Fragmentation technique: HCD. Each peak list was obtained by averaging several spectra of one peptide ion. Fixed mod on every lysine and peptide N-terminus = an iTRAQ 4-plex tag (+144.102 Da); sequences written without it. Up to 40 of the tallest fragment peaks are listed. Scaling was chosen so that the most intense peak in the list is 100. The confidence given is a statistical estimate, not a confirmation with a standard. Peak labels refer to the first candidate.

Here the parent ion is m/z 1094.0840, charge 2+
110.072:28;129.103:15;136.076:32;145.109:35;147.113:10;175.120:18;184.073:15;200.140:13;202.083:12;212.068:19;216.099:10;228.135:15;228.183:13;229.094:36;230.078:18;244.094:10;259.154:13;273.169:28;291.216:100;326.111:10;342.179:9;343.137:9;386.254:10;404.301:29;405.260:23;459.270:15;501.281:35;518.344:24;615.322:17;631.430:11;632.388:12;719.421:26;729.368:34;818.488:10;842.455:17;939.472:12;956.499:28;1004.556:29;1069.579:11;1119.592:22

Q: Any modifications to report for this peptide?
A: The answer is no.

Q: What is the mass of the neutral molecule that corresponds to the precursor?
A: 2186.153 Da, which is the difference m/z − 1.00728 multiplied by 2.

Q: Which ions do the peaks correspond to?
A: 291.216 -> y1+, 404.301 -> y2+, 518.344 -> y3+, 632.388 -> y4+, 719.421 -> y5+, 818.488 -> y6+, 1004.556 -> y8+, 273.169 -> b1+, 386.254 -> b2+, 501.281 -> b3+, 615.322 -> b4+, 729.368 -> b5+, 842.455 -> b6+, 956.499 -> b7+, 1069.579 -> b8+, 939.472 -> b7-NH3+, 184.073 -> int. SN-H2O, 200.140 -> int. NL-CO, 202.083 -> int. SN, 228.135 -> int. NL, 229.094 -> int. NN, 230.078 -> int. DN, 342.179 -> int. NNL, 145.109 -> tag ion

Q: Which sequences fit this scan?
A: QLDNNLNINGEVSNNIK [99%]

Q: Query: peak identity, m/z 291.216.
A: The annotation at m/z 291.216 is y1+, which stands for the last residue (K), charge 1+.

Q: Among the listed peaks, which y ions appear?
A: y1, y2, y3, y4, y5, y6 and y8.

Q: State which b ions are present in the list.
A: b1, b2, b3, b4, b5, b6, b7 and b8.